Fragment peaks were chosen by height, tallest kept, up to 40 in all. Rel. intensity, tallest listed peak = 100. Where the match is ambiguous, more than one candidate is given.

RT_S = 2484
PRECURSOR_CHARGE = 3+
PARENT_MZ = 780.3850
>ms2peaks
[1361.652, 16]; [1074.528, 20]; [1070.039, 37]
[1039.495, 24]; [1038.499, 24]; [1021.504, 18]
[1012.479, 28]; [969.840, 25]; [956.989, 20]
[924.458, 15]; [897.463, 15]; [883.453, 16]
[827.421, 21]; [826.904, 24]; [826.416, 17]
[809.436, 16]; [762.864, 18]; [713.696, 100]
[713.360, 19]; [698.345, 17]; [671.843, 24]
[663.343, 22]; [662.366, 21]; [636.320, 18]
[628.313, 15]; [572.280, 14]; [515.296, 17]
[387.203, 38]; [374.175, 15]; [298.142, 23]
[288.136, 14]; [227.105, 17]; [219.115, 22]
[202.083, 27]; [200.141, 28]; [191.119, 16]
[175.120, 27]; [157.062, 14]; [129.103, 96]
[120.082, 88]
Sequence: SNPEFLKEGDAINDFFKPDR
Est. probability: 0.90
Mods: none
Formula: C105H155N27O34
Explained intensity: 36%
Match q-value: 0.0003
Observed mass: 2338.133 Da
Stretches of unproven order: S1-N2, P3-L6, K7-I12, P18-D19
Matched peaks: y_1 (175.120); y_3 (387.203); y_4 (515.296); y_5 (662.366); y_6 (809.436); y_7 (924.458); y_8 (1038.499); y_14^2 (826.416); y_18^3 (713.360); b_2 (202.083); y_17-NH3^2 (1012.479); int. PEF (374.175); F immonium (120.082); y_8 M+1 (1039.495)

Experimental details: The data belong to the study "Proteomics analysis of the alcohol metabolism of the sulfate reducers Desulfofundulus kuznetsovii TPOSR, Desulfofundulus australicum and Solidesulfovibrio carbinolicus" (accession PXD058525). Recorded for this sample: material: cells; genotype: wild type; treatment: electron donor: ethanol; dose: 20 mM; medium: sulfate basal medium with cobalt and vitamin B12; time: mid-exponential phase. Proteins were digested with trypsin. The spectra come from Orbitrap Exploris 480, and fragmentation was by HCD.